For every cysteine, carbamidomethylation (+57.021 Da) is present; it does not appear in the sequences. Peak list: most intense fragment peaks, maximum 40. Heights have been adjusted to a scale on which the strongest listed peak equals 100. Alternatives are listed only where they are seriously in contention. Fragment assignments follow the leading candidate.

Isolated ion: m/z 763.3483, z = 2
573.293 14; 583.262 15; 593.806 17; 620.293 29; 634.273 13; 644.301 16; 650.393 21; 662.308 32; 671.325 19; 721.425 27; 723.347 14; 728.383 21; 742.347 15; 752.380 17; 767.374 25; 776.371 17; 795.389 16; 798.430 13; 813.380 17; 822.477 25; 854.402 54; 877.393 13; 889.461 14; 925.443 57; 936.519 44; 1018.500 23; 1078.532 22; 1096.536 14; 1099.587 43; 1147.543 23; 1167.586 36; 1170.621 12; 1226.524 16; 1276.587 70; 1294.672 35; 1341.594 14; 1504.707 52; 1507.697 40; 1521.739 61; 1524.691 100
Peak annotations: 620.293 is y6, 767.374 is y7 +F, 854.402 is y8 +S, 925.443 is y9 +A, 1226.524 is y11 +DW, 1341.594 is y12 +N(deam), 583.262 is b5-H2O
Possible peptides: {"ALN(deam)DWASFTGATDR": "leaning", "ALNDWASFTGATDR via the M+1 peak": "doubtful"}
Precursor neutral mass: 1524.682 Da

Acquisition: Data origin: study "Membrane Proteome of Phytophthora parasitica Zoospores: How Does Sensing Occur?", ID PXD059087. The sample was taken from Phytophthora nicotianae. Experimental condition: material: zoospore flagella membrane fraction; time: zoospore stage; medium: V8 liquid medium, then 2% water agar for 7 days, zoospores released in water; extract: membrane-enriched (Mem-PER), SDS-PAGE gel band in-gel tryptic digest. The proteins were cleaved with trypsin. Tandem mass spectra were obtained on timsTOF Pro.